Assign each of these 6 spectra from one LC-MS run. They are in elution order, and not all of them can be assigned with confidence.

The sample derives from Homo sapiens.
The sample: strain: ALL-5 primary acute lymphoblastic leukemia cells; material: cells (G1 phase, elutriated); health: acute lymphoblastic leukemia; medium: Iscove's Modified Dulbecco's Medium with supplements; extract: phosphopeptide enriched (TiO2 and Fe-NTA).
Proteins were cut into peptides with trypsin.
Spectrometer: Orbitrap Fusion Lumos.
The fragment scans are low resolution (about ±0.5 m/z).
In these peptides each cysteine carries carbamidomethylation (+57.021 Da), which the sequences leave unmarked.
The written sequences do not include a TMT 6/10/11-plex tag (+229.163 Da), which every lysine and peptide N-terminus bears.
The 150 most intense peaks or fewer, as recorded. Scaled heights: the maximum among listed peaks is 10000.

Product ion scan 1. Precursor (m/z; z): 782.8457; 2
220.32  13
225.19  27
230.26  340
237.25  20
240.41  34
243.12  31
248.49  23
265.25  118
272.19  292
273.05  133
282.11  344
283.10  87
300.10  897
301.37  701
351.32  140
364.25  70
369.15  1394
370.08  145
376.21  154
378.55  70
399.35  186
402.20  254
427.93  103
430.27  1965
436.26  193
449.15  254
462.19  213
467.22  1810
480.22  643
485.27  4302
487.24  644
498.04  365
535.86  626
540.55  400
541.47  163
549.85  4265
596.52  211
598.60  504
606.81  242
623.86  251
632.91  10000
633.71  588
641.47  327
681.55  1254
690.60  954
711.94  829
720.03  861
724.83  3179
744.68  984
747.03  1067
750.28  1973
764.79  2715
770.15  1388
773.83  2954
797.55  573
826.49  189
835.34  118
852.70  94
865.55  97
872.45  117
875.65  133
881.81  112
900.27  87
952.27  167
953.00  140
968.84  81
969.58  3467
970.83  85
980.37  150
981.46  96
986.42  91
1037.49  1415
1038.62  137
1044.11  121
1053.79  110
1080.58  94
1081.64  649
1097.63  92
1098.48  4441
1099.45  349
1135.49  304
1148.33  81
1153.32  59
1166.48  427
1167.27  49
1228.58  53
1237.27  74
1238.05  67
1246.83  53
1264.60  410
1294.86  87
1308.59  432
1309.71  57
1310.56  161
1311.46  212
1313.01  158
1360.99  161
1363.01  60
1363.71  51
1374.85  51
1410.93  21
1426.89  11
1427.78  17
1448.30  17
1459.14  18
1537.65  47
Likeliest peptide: AEGPGRGDEPSPS[Phospho] (fairly high, 95%); or AEGPGRGDEPS[Phospho]PS (very low, 5%)
Modified residues: phosphorylation on S13 | Formula: C58[13C]4H99N17[15N]O27P | Bonds covered: 8 of 12 | Protein match: ATPase family AAA domain-containing protein 3A (ATAD3A, Q9NVI7) | Taxon: Homo sapiens | Neutral mass: 1563.677 Da
Fragment ions for the leading candidate: 467.22 -> y4, 1135.49 -> y11, 632.91 -> y12++, 301.37 -> b1, 430.27 -> b2, 487.24 -> b3, 641.47 -> b5, 797.55 -> b6, 969.58 -> b8, 485.27 -> b8++, 1098.48 -> b9, 549.85 -> b9++, 690.60 -> b12++, 272.19 -> y3-H3PO4, 369.15 -> y4-H3PO4, 449.15 -> y4-H2O, 498.04 -> y5-H3PO4, 750.28 -> y7-H2O, 1037.49 -> y11-H3PO4, 1166.48 -> y12-H3PO4, 623.86 -> y12-H2O++, 1081.64 -> b9-NH3, 681.55 -> b12-H2O++, 402.20 -> a2, 773.83 -> precursor-H2O++, 1038.62 -> y11-H3PO4 isotope, 1099.45 -> b9 isotope

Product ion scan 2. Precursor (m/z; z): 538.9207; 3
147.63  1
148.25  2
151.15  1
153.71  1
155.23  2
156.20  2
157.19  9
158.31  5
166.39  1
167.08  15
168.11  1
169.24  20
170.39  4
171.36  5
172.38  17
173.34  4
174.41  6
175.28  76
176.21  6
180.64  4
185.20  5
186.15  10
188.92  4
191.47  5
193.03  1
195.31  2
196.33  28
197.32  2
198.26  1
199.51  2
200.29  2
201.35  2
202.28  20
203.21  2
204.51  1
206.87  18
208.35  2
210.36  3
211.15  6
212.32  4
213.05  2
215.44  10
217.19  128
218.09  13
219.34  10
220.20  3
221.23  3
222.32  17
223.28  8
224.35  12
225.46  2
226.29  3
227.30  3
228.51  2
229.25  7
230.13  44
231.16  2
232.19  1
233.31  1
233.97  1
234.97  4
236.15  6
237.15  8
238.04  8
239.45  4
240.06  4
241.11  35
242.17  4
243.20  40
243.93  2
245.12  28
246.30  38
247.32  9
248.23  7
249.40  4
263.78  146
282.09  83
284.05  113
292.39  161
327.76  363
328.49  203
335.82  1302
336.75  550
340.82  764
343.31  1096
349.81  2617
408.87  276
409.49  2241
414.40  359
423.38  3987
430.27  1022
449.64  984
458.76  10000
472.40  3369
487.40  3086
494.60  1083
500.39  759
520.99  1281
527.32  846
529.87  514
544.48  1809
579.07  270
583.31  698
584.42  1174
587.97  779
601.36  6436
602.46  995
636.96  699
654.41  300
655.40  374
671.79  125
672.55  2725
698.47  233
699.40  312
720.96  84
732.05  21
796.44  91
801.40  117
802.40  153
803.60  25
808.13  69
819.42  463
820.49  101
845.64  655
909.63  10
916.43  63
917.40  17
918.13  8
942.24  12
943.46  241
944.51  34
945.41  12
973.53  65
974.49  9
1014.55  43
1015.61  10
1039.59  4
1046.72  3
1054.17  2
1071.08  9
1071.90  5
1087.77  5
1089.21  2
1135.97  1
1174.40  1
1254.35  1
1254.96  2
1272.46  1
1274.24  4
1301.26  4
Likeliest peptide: TGSGS[Phospho]PFAGNSPAR (medium, 65%); or TGS[Phospho]GSPFAGNSPAR (very low, 25%); or T[Phospho]GSGSPFAGNSPAR (very low, 5%)
Protein match: Zinc finger CCCH domain-containing protein 4 (ZC3H4, Q9UPT8) | Taxon: Homo sapiens | Neutral mass: 1613.740 Da
Fragment ions for the leading candidate: 343.31 -> y3, 430.27 -> y4, 601.36 -> y6, 672.55 -> y7, 819.42 -> y8, 699.40 -> b5, 943.46 -> b7, 472.40 -> b7++, 583.31 -> y6-H2O, 654.41 -> y7-H2O, 655.40 -> y7-NH3, 327.76 -> y7-H2O++, 698.47 -> b6-H3PO4, 349.81 -> b6-H3PO4++, 845.64 -> b7-H3PO4, 423.38 -> b7-H3PO4++, 487.40 -> b9-H3PO4++, 587.97 -> b11-H3PO4++, 458.76 -> y9++ or b8-H3PO4++, 527.32 -> y5-NH3 or b9-H2O++, 544.48 -> y5 or b10-H3PO4++, 584.42 -> y6-NH3 or b10-H2O++, 602.46 -> y6 isotope, 820.49 -> y8 isotope, 944.51 -> b7 isotope

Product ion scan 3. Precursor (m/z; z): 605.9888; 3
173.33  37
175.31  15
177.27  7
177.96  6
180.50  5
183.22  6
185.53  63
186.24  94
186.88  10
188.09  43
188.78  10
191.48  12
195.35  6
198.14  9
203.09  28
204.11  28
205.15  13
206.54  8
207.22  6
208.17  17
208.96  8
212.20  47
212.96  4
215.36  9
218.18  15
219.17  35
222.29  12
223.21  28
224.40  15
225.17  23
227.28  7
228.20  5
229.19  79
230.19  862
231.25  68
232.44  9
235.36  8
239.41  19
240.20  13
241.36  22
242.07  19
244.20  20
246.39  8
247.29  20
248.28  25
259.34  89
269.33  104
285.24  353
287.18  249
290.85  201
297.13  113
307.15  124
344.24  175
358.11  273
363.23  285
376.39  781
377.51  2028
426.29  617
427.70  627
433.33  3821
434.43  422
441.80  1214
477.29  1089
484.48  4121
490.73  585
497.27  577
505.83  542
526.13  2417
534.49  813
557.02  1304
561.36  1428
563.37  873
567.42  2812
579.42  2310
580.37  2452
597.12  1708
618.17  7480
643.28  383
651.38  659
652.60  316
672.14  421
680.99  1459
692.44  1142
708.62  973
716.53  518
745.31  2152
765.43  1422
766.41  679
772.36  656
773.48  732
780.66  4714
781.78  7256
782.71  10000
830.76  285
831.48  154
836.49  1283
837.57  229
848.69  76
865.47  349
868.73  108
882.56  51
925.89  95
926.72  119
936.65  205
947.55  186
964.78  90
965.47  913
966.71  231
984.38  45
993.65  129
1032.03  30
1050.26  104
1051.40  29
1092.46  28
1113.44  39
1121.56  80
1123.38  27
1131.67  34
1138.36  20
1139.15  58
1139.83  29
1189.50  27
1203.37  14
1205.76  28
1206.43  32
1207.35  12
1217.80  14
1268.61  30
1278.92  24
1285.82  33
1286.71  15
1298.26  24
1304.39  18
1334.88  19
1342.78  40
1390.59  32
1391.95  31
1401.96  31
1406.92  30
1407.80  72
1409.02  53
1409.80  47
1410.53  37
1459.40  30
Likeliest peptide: GAGS[Phospho]IREAGGAFGK (high, 99%)
Modified residues: phosphorylation on S4 | Formula: C70[13C]8H129N20[15N]2O25P | Bonds covered: 12 of 13 | Protein match: ATPase inhibitor, mitochondrial (ATP5IF1, Q9UII2) | Taxon: Homo sapiens | Neutral mass: 1814.945 Da
Fragment ions: 376.39 -> y1, 433.33 -> y2, 580.37 -> y3, 290.85 -> y3++, 651.38 -> y4, 708.62 -> y5, 765.43 -> y6, 836.49 -> y7, 965.47 -> y8, 561.36 -> y9++, 618.17 -> y10++, 287.18 -> b1, 358.11 -> b2, 426.29 -> b6++, 490.73 -> b7++, 526.13 -> b8++, 692.44 -> b12++, 563.37 -> y3-NH3, 680.99 -> y12-H3PO4++, 716.53 -> y13-H3PO4++, 377.51 -> b6-H3PO4++, 441.80 -> b7-H3PO4++, 477.29 -> b8-H3PO4++, 505.83 -> b9-H3PO4++, 534.49 -> b10-H3PO4++, 643.28 -> b12-H3PO4++, 672.14 -> b13-H3PO4++, 434.43 -> y2 isotope, 766.41 -> y6 isotope, 837.57 -> y7 isotope

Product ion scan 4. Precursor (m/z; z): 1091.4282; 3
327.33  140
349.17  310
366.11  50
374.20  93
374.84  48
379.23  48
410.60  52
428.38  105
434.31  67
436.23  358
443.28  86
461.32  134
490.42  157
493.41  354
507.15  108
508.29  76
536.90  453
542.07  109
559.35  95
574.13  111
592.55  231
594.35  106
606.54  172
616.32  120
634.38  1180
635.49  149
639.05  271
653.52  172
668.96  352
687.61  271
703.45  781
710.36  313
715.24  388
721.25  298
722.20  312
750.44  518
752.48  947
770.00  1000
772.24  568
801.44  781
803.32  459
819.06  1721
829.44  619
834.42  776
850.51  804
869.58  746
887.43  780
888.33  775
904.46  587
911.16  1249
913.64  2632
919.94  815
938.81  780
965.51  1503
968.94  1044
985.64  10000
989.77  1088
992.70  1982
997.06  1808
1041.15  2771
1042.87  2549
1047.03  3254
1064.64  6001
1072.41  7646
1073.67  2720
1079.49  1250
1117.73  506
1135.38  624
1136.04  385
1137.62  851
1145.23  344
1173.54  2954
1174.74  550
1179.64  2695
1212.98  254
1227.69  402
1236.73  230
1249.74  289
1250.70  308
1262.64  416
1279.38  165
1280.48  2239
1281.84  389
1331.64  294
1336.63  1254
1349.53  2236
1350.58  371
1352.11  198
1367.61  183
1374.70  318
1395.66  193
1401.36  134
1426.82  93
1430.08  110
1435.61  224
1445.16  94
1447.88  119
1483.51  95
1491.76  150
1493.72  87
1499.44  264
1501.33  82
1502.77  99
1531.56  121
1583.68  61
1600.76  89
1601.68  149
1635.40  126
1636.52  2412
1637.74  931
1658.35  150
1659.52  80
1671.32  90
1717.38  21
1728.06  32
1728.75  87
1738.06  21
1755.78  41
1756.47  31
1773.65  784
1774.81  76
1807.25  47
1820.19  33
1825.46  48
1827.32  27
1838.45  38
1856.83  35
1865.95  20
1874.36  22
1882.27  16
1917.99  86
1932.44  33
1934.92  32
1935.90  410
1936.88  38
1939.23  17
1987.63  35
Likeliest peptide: SGSMEEDVDTS[Phospho]PGGDYYTSPSS[Phospho]PTSSSR (medium, 80%)
Neutral mass: 3271.263 Da
Fragment ions: 349.17 -> y3, 436.23 -> y4, 634.38 -> y6, 801.44 -> y7, 985.64 -> y9, 493.41 -> y9++, 1072.41 -> y10, 536.90 -> y10++, 1173.54 -> y11, 1336.63 -> y12, 668.96 -> y12++, 750.44 -> y13++, 913.64 -> y17++, 997.06 -> y18++, 1047.03 -> y19++, 592.55 -> b4, 721.25 -> b5, 850.51 -> b6, 965.51 -> b7, 1064.64 -> b8, 1179.64 -> b9, 1280.48 -> b10, 1773.65 -> b15, 968.94 -> b16++, 1236.73 -> b21++, 904.46 -> y17-H2O++, 1262.64 -> b10-H2O, 1349.53 -> b11-H3PO4, 752.48 -> b13-H3PO4++, 919.94 -> b16-H3PO4++, 635.49 -> y6 isotope, 1350.58 -> b11-H3PO4 isotope, 1774.81 -> b15 isotope

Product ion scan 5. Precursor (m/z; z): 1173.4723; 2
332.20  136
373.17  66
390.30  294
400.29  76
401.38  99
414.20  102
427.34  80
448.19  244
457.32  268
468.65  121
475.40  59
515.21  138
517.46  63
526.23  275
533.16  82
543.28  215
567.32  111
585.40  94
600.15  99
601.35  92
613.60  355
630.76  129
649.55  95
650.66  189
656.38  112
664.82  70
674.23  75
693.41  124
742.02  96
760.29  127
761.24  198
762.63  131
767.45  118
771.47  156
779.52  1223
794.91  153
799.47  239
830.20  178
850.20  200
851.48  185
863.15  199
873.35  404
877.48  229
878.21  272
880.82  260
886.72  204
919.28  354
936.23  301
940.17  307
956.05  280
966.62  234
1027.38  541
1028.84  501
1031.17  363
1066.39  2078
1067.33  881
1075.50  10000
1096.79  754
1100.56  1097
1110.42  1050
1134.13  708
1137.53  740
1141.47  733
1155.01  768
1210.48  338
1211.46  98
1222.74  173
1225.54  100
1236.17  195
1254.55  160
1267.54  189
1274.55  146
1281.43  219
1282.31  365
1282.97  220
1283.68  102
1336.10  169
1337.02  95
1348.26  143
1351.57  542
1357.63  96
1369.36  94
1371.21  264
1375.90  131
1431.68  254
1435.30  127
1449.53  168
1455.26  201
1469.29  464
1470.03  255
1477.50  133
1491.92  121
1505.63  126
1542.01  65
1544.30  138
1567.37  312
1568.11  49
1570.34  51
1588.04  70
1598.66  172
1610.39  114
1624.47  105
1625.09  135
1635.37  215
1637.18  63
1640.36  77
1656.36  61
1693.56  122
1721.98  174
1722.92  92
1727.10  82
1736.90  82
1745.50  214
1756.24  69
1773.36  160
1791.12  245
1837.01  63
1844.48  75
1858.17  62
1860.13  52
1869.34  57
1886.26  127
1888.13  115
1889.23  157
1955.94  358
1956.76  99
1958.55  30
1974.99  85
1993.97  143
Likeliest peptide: INS[Phospho]SGES[Phospho]GDESDEFLQSR (medium, 80%); or INSS[Phospho]GES[Phospho]GDESDEFLQSR (very low, 15%)
Protein match: Eukaryotic translation initiation factor 5B (EIF5B, O60841) | Taxon: Homo sapiens | Neutral mass: 2344.930 Da
Fragment ions for the leading candidate: 390.30 -> y3, 779.52 -> y6, 1110.42 -> y9, 1282.31 -> y11, 1635.37 -> y14, 457.32 -> b2, 1567.37 -> b12, 1351.57 -> y12-H3PO4, 936.23 -> y16-H2O++, 526.23 -> b3-H3PO4, 799.47 -> b6-H3PO4, 1469.29 -> b12-H3PO4, 1745.50 -> b14-H3PO4

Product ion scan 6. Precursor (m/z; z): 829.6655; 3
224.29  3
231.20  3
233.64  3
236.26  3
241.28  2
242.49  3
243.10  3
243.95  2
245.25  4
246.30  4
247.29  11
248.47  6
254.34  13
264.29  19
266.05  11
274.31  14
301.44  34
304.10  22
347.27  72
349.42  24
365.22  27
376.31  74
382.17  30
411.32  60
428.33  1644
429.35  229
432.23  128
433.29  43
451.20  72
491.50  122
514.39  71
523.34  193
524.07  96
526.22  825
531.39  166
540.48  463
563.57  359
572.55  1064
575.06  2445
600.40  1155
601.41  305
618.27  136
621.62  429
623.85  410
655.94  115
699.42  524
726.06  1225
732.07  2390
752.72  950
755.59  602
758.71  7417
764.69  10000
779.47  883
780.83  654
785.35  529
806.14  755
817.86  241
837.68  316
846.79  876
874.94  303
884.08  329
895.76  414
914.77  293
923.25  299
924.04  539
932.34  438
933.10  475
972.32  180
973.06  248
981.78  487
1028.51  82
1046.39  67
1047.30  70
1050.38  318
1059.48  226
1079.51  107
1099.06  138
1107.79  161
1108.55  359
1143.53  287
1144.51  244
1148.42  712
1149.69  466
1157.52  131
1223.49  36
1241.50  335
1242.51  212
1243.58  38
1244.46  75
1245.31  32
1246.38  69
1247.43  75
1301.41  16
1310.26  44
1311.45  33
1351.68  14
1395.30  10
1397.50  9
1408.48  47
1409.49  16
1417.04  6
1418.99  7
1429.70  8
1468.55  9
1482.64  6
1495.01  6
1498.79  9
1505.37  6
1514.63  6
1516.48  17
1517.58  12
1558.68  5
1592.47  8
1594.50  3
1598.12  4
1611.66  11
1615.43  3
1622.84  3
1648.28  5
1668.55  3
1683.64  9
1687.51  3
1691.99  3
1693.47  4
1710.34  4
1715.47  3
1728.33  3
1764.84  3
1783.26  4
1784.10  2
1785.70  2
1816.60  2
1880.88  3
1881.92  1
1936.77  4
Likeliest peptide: AEGEAEEES[Phospho]DFDVFPSS[Phospho]PR (low, 50%); or AEGEAEEES[Phospho]DFDVFPS[Phospho]SPR (very low, 5%)
Neutral mass: 2485.975 Da
Fragment ions for the leading candidate: 526.22 -> y4, 623.85 -> y10++, 1241.50 -> b9, 752.72 -> b11++, 981.78 -> b15++, 428.33 -> y4-H3PO4, 575.06 -> y10-H3PO4++, 1143.53 -> b9-H3PO4, 572.55 -> b9-H3PO4++, 884.08 -> b14-H3PO4++, 924.04 -> b14-H2O++, 932.34 -> b15-H3PO4++, 1059.48 -> b17-H3PO4++, 429.35 -> y4-H3PO4 isotope, 1144.51 -> b9-H3PO4 isotope, 1242.51 -> b9 isotope